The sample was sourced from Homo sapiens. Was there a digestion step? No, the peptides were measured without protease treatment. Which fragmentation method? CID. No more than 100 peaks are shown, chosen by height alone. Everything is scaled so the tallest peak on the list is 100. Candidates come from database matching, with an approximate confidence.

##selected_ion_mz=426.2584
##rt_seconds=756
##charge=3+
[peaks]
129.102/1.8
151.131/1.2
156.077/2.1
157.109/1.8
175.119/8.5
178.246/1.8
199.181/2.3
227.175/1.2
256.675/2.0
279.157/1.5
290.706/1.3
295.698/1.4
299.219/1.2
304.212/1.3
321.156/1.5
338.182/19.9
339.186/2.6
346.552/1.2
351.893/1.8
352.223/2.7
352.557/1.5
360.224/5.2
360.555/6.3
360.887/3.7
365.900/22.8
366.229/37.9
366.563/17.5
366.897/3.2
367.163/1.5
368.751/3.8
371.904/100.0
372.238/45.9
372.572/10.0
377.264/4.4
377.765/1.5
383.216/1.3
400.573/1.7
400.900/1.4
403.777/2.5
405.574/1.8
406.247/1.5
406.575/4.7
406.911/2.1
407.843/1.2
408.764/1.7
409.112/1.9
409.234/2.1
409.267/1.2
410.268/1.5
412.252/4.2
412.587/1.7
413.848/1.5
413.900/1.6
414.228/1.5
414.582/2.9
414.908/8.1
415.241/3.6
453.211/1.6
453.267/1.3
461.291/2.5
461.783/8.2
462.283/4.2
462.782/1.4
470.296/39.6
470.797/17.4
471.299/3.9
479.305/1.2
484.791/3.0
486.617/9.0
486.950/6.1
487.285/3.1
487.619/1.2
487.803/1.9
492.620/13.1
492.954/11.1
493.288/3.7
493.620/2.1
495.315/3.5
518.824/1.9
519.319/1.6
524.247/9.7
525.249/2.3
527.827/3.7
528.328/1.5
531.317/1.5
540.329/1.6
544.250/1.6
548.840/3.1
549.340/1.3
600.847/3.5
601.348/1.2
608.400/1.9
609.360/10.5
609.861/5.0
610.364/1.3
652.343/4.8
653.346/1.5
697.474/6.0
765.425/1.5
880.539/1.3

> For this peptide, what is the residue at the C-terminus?
The residue is tyrosine (Y).

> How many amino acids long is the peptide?
It contains 10 residues.

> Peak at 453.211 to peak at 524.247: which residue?
The gap equals 71.036 and corresponds to alanine (A), which has a residue mass of 71.037.

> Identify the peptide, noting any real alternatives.
RRAKLKADRY
Confidence: secure, 99%

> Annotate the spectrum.
| m/z | ion |
|---|---|
| 157.109 | b2++ |
| 256.675 | b4++ |
| 304.212 | b5-H2O++ |
| 321.156 | y2-NH3 |
| 338.182 | y2 |
| 339.186 | y2 iso1 |
| 368.751 | b6-NH3++ |
| 377.264 | b6++ |
| 377.765 | b6++ iso1 |
| 383.216 | y6++ |
| 403.777 | b7-H2O++ |
| 453.211 | y3 |
| 461.291 | b8-H2O++ |
| 461.783 | b8-NH3++ |
| 462.283 | b8-NH3++ iso1 |
| 462.782 | b8-NH3++ iso2 |
| 470.296 | b8++ |
| 470.797 | b8++ iso1 |
| 471.299 | b8++ iso2 |
| 495.315 | b4-NH3 |
| 524.247 | y4 |
| 525.249 | y4 iso1 |
| 608.400 | b5-NH3 |
| 652.343 | y5 |
| 653.346 | y5 iso1 |
| 765.425 | y6 |

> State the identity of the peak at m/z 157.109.
m/z 157.109 is due to b2++, that is, the first 2 residues (RR), charge 2+.